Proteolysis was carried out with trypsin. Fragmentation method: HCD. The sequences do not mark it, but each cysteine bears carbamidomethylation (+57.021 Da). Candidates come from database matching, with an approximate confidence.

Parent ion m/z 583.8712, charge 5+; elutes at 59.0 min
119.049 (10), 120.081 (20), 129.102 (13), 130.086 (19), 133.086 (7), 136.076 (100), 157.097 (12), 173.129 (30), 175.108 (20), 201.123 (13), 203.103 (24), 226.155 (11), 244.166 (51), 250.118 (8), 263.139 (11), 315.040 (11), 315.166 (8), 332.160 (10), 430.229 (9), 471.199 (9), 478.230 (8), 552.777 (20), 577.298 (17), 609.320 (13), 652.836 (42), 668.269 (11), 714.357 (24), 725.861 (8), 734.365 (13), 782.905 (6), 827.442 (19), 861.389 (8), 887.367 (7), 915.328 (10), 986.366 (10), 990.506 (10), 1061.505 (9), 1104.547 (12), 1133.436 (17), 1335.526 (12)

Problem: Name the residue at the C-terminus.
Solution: K = lysine.

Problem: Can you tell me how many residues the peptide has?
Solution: 24 residues.

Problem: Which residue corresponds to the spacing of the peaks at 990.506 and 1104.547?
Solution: Difference 114.041, in line with asparagine (N) (residue mass 114.043).

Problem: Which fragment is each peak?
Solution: immonium F at 120.081; y_1-H2O at 129.102; y_1-NH3 at 130.086; immonium Y at 136.076; int. SI-CO at 173.129; a_2 at 175.108; int. SI at 201.123; b_2 at 203.103; y_2-H2O at 226.155; y_2 at 244.166; int. SIN at 315.166; b_3-H2O at 332.160; y_4 at 430.229; int. HFGE at 471.199; int. YSIN at 478.230; y_9^2 at 552.777; y_5 at 577.298; y_10^2 at 609.320; y_11^2 at 652.836; b_11^2 at 668.269; y_6 at 714.357; y_12^2 at 734.365; y_7 at 827.442; y_8 at 990.506; y_9 at 1104.547; b_11 at 1335.526

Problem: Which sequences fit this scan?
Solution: TTFAWHTEDMDLYSINYLHFGEPK - high, 99%

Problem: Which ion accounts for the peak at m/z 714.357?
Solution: It is y_6 at m/z 714.357: the last 6 residues (HFGEPK), charge 1+.

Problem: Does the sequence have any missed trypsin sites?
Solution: No, none.

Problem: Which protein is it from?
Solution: Lysine-specific demethylase 4E (KDM4E, B2RXH2), residues 184 to 207; the same sequence is also encoded elsewhere (other genes: 3).